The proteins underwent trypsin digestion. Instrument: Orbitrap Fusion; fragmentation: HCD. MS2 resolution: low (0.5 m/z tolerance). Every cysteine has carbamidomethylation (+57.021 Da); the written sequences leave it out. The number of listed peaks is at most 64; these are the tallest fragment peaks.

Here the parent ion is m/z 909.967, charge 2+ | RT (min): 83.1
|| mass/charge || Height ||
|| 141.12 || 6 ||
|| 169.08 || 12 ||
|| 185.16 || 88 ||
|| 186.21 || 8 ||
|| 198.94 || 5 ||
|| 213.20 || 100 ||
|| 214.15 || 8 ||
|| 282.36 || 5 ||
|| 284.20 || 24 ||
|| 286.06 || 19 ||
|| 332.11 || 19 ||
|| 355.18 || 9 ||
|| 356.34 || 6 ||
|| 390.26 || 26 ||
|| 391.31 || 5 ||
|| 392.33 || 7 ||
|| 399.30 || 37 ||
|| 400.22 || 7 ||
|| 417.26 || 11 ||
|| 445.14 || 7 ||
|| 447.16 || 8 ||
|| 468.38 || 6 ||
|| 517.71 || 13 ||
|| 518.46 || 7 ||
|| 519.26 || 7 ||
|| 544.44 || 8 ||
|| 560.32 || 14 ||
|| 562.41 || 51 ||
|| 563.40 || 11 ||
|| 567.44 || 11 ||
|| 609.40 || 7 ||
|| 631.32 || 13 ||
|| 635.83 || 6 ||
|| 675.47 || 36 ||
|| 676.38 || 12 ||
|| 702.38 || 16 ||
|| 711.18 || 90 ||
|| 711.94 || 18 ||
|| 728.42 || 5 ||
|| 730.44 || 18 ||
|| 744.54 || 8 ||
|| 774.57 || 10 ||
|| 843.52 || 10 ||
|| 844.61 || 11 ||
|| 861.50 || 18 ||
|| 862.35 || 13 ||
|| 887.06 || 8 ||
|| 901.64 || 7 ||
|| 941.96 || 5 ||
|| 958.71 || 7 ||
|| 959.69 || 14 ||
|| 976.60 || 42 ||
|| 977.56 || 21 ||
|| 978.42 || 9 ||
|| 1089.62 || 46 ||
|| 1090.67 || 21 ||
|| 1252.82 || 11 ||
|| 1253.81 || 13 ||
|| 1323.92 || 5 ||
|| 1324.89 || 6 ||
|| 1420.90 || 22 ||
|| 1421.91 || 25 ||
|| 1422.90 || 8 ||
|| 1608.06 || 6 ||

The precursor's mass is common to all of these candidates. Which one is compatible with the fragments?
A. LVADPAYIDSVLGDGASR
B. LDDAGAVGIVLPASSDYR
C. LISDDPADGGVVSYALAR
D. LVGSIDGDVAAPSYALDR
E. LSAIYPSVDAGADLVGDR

A, that is, LVADPAYIDSVLGDGASR. Matched b and y ions stand at 18 for A, 2 for B, 3 for C, 2 for D and 3 for E.

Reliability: 99%
Peak labels: a2 (185.16); b2 (213.20); b3 (284.20); y4 (390.26); y4+i (391.31); b4 (399.30); b4+i (400.22); a5 (468.38); y6 (562.41); y6+i (563.40); b6 (567.44); y7 (675.47); y7+i (676.38); y14^2 (711.18); b7 (730.44); y8 (774.57); b8 (843.52); y17-18^2 or y9-17 (844.61); y9 (861.50); y10 (976.60); y10+i (977.56); y11 (1089.62); y11+i (1090.67); y12 (1252.82); y14 (1420.90)